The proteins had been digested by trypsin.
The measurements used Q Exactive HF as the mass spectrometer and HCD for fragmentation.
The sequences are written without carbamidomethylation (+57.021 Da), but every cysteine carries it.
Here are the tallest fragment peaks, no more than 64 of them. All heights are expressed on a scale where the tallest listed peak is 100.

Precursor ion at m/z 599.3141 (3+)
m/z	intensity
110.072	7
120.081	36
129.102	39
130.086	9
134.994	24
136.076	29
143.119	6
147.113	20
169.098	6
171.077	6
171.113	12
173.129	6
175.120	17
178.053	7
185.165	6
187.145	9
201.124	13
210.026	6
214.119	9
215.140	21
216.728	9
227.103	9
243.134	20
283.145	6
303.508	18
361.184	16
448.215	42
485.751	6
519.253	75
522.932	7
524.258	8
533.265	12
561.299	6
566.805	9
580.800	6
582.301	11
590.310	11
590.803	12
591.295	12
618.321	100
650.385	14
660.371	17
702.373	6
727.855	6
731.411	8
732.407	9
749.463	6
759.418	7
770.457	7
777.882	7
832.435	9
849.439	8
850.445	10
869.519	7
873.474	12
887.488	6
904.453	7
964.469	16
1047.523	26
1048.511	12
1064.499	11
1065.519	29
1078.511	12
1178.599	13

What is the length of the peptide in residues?
The peptide has 18 residues.

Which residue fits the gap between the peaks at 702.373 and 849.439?
gap=147.066; residue=phenylalanine (F); residue mass=147.068

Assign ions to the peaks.
175.120 is y1, 361.184 is y3, 448.215 is y4, 519.253 is y5, 618.321 is y6, 731.411 is y7, 591.295 is y11²⁺, 777.882 is y16²⁺, 702.373 is b8, 849.439 is b9, 964.469 is b10, 1065.519 is b11, 533.265 is b11²⁺, 1178.599 is b12, 832.435 is b9-NH3, 1047.523 is b11-H2O, 1048.511 is b11-NH3, 524.258 is b11-H2O²⁺, 580.800 is b12-H2O²⁺, 143.119 is int LG-CO, 171.113 is int LG, 187.145 is int TI-CO, 215.140 is int TI, 120.081 is imm(F)

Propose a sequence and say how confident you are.
1. KLGASGTSFDTIVASGER: 99%